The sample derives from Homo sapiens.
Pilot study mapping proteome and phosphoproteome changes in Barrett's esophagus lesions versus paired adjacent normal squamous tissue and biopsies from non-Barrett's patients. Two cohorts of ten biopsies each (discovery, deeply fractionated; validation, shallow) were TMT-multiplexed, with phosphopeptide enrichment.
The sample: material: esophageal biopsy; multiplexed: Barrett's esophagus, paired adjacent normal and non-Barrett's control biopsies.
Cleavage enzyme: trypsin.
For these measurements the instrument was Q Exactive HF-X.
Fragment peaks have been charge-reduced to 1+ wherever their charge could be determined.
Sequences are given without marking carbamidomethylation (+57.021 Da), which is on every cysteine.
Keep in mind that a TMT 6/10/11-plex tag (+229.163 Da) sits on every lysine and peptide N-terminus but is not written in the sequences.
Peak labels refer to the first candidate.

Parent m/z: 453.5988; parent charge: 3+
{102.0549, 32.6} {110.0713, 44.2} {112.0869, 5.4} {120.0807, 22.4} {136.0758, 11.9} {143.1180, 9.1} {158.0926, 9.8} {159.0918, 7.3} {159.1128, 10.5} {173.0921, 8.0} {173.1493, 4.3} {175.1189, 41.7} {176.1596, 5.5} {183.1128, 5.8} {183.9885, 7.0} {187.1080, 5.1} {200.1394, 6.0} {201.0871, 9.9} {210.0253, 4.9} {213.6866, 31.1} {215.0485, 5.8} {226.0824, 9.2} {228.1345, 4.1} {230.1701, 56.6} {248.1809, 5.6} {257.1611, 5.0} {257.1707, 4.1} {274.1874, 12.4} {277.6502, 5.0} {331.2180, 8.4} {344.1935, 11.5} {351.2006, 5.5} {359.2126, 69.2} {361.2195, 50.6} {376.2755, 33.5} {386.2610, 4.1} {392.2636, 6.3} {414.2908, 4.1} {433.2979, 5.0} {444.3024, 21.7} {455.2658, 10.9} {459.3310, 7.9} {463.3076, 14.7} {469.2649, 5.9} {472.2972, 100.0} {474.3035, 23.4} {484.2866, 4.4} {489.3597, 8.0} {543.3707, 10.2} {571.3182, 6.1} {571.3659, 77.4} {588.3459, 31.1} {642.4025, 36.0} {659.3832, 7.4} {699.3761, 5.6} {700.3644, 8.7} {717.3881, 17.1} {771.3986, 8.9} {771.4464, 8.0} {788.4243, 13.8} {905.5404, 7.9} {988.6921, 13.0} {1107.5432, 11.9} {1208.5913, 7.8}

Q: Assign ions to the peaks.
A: [(175.1189, "y1 +R"), (274.1874, "y2 +V"), (361.2195, "y3 +S"), (474.3035, "y4 +L"), (588.3459, "y5 +N"), (717.3881, "y6 +E"), (788.4243, "y7 +A"), (359.2126, "b1 +E"), (472.2972, "b2 +L"), (571.3659, "b3 +V"), (642.4025, "b4 +A"), (771.4464, "b5 +E"), (158.0926, "y1-NH3"), (257.1611, "y2-NH3"), (344.1935, "y3-NH3"), (571.3182, "y5-NH3"), (699.3761, "y6-H2O"), (700.3644, "y6-NH3"), (771.3986, "y7-NH3"), (331.2180, "a1"), (444.3024, "a2"), (543.3707, "a3"), (159.1128, "SV-CO internal"), (173.0921, "AE-CO internal"), (187.1080, "SV internal"), (200.1394, "NL-CO internal"), (201.0871, "AE internal"), (228.1345, "NL internal"), (102.0549, "Imm-E"), (112.0869, "Imm-R-NH3"), (230.1701, "tag ion")]

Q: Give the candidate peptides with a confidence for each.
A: ELVAENLSVR (confidence 0.99)